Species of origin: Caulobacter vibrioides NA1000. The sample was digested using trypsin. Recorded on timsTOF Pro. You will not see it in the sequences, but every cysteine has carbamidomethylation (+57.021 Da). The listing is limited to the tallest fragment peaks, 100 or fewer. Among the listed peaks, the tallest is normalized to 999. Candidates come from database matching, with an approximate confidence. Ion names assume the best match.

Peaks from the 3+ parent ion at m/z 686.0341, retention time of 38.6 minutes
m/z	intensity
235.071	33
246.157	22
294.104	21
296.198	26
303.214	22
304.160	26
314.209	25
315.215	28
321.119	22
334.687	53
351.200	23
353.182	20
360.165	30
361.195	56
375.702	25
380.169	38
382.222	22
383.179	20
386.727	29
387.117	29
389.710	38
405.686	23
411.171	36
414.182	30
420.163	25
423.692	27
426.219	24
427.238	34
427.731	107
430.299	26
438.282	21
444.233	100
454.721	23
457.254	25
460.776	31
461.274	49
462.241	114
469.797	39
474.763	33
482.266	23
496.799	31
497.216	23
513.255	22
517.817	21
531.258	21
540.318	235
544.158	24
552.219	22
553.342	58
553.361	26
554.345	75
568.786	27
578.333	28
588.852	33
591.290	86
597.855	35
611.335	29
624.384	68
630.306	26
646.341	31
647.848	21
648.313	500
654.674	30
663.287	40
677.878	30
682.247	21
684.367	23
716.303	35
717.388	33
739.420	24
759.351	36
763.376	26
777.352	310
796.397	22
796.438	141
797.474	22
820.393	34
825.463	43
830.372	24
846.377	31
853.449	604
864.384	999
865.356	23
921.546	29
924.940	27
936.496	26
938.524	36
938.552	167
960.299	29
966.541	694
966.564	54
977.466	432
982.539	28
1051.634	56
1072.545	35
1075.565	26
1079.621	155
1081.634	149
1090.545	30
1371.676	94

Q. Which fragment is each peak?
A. int(LLS-H2O) (296.20); int(LLS) (314.21); a3 (315.22); y2 (361.20); y6-H2O 2+ (380.17); b8-H2O 2+ (389.71); y7-H2O 2+ (423.69); b9 2+ (427.24); int(RPIA) (438.28); y3-H2O (444.23); y3 (462.24); b10-H2O 2+ (474.76); b11 2+ (540.32); b5 (553.34); y4 (591.29); b6 (624.38); y5-H2O (630.31); y5 (648.31); y6-H2O (759.35); y6 (777.35); b8 (796.44); a9 (825.46); y7-H2O (846.38); b9 (853.45); y7 (864.38); b10 (966.54); y8 (977.47); y9-H2O (1072.55); b11 (1079.62); y9 (1090.55)

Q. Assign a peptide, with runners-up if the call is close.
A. SVRPIAGDGLLLSEGETWR (prob. 99%)

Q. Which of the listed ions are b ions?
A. b5, b6, b8, b9, b10 and b11.